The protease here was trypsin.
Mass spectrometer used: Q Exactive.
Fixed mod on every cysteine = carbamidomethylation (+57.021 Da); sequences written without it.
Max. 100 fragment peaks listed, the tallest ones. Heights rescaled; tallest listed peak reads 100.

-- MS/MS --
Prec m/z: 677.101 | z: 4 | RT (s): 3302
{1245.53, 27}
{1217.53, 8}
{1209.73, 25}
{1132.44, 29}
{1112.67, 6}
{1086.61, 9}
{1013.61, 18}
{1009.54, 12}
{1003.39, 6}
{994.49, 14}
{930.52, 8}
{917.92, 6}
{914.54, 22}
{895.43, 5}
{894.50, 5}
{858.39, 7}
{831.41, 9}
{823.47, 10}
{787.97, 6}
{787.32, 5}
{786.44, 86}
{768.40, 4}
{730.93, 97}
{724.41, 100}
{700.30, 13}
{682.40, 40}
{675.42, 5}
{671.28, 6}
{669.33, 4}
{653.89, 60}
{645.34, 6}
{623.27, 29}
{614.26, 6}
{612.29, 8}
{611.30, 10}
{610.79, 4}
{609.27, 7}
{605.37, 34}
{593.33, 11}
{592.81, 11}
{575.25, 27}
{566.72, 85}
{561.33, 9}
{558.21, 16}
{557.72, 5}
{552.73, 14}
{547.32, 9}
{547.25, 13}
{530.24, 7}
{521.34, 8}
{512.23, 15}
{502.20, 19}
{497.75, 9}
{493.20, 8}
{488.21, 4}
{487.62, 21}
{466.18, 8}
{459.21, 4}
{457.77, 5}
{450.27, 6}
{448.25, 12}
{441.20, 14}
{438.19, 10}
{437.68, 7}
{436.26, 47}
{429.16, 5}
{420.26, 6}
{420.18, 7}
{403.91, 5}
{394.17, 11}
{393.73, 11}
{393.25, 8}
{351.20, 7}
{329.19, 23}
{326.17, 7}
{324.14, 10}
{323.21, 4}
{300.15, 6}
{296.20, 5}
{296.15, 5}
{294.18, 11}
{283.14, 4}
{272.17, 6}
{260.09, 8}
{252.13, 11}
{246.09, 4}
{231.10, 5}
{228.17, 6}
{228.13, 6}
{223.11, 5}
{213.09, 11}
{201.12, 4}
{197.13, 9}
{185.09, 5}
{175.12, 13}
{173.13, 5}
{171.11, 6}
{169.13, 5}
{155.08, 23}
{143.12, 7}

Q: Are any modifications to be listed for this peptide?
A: No modifications to list.

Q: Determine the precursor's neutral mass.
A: Neutral mass = 4 × (m/z − 1.00728) = 2704.375 Da.

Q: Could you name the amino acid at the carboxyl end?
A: Arginine (R)

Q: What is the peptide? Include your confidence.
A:
1) HWNHPDSEELPGPPVVKPQSVTVR (0.99)

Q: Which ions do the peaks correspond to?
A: internal PG (155.08), internal PV-CO (169.13), internal VT-CO (173.13), y1 (175.12), internal PD-CO (185.09), internal PV (197.13), internal VT (201.12), internal PD (213.09), internal VK (228.17), internal PGP (252.13), internal PPV (294.18), a2 (296.15), internal PVV (296.20), b2 (324.14), internal GPPV (351.20), internal PPVV (393.25), y7(2+) (393.73), b6(2+) (394.17), y11(3+) (403.91), b3-H2O (420.18), internal PDSE (429.16), y12(3+) (436.26), b7(2+) (437.68), b3 (438.19), internal PGPPV (448.25), y8(2+) (457.77), internal SEEL (459.21), y14(3+) (487.62), b8-H2O(2+) (493.20), b8(2+) (502.20), internal PPVVK (521.34), a4 (547.25), internal PGPPVV (547.32), b9-H2O(2+) (557.72), b9-NH3(2+) (558.21), y5 (561.33), b9(2+) (566.72), b4 (575.25), y11(2+) (605.37), b10-H2O(2+) (614.26), b10(2+) (623.27), y12(2+) (653.89), internal PDSEEL (671.28), y13(2+) (682.40), b12(2+) (700.30), y14(2+) (730.93), y7 (786.44), b6 (787.32), y8 (914.54), b8 (1003.39), y9 (1013.61), y10 (1112.67), b9 (1132.44), y11 (1209.73), a10 (1217.53), b10 (1245.53)

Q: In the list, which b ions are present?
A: b2, b3, b4, b6, b7, b8, b9, b10 and b12.

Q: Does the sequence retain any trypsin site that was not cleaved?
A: It has none.

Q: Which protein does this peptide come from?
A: Wings apart-like protein homolog (WAPL, Q7Z5K2), residues 559 to 582.

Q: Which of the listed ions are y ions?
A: y1, y5, y7, y8, y9, y10, y11, y12, y13 and y14.